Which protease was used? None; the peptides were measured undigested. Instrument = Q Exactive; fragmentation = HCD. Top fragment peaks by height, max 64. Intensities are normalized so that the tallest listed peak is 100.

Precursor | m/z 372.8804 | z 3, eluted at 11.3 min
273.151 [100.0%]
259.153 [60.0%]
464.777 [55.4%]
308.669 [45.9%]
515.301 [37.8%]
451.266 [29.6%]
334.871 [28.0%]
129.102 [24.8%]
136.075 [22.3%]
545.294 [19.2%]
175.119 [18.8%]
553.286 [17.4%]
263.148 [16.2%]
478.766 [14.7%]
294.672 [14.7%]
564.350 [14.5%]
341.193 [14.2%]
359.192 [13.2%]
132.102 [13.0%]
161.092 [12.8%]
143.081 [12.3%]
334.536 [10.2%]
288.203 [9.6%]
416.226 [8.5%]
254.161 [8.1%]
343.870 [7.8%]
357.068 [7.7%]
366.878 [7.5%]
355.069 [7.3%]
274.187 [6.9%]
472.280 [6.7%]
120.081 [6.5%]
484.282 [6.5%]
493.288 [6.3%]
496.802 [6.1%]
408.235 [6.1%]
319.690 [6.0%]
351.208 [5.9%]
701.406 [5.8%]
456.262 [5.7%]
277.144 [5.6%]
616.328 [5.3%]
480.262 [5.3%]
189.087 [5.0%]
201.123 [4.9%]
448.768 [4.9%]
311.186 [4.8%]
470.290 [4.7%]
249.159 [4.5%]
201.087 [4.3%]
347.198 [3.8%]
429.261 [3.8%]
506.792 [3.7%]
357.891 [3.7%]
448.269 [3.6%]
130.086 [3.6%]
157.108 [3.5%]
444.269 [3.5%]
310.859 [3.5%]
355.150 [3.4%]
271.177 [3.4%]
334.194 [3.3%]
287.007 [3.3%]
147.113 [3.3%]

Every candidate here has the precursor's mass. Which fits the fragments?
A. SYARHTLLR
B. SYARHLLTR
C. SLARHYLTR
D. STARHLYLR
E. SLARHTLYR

D.

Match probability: 99%
Ions assigned: imm. Y = 136.075 | y1-H2O+ = 157.108 | a2+ = 161.092 | y1+ = 175.119 | b2+ = 189.087 | y2-NH3+ = 271.177 | b5++ = 277.144 | y2+ = 288.203 | y8+++ = 343.870 | y5++ = 351.208 | p-H2O+++ = 366.878 | b4+ = 416.226 | y6++ = 429.261 | y3+ = 451.266 | y7-NH3++ = 456.262 | y7++ = 464.777 | y8-NH3++ = 506.792 | y8++ = 515.301 | b5+ = 553.286 | y4+ = 564.350 | y5+ = 701.406